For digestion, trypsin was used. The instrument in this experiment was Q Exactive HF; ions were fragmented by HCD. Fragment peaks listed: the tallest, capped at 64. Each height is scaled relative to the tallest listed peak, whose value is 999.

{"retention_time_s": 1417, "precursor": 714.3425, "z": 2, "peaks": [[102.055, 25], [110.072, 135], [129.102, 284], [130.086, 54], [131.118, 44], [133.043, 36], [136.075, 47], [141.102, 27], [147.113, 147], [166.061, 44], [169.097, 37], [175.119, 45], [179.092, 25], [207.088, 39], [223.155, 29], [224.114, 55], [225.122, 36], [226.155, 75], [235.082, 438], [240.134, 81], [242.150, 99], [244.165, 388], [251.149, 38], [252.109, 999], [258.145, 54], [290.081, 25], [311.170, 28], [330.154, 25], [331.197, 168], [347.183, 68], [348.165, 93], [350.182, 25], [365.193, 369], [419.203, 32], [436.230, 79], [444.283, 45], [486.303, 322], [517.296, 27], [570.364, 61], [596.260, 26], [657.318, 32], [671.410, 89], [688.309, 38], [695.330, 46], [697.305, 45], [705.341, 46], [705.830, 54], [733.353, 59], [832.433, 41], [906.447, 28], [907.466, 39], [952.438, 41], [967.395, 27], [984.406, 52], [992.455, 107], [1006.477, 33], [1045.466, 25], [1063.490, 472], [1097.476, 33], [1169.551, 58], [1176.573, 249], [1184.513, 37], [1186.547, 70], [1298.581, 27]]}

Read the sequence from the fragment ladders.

The neutral mass of the precursor (m/z 714.3425, 2+) is 1426.670 Da.

y series, C-terminal residue first, counted from water plus a proton (19.018):
y1 147.113: +128.095 = K
y2 244.165: +97.052 = P
y3 331.197: +87.032 = S
y4 444.283: +113.086 = L/I
y6 733.353: +289.070 = a gap that may be C(+57.02) + E (this step gives no order)
y8 992.455: +259.102 = a gap that may be C(+57.02) + V, or M + Q (this step gives no order)
y9 1063.490: +71.035 = A
y10 1176.573: +113.083 = L/I
Delta (MH+ - last y): 251.10 = a gap that may be H + N (this step gives no order)

b series from the N-terminal end, starting value H+ (1.007):
b2 252.109: +251.102 = a gap that may be H + N (this step gives no order)
b3 365.193: +113.084 = L/I
b4 436.230: +71.037 = A
b5 596.260: +160.030 = C(+57.02)
b6 695.330: +99.070 = V
b8 984.406: +289.076 = a gap that may be C(+57.02) + E (this step gives no order)
b9 1097.476: +113.070 = L/I
b10 1184.513: +87.037 = S
Step from the final b ion to the whole peptide (MH+ - H2O): 225.15 = a gap that may be K + P (this step gives no order)

Putting the steps together: <251.102>LAC[Carbamidomethyl]V<289.076>LSPK. This is not a full sequence. Any L could be I.

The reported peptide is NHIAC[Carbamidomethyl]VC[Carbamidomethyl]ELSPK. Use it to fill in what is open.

NH weighs 251.102, for the gap of 251.102.
C[Carbamidomethyl]E weighs 289.073, for the gap of 289.076.
Its calculated mass is 1426.670 Da, and the precursor gives 1426.670.

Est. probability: 0.99
Ion assignments: Imm-E 102.055; Imm-H 110.072; y1-18 129.102; y1-17 130.086; Imm-C(cam) 133.043; y1 147.113; HI-28 internal 223.155; a2 224.114; y2-18 226.155; b2-17 235.082; y2 244.165; HI internal 251.149; b2 252.109; C[Carbamidomethyl]E internal 290.081; y3 331.197; b3-18 347.183; b6^2+ 348.165; b3 365.193; b4-17 419.203; b4 436.230; y4 444.283; b5 596.260; y11^2+ 657.318; b6 695.330; precursor-18^2+ 705.341; precursor-17^2+ 705.830; y6 733.353; b8 984.406; y8 992.455; y9 1063.490; b9 1097.476; y10 1176.573; b10 1184.513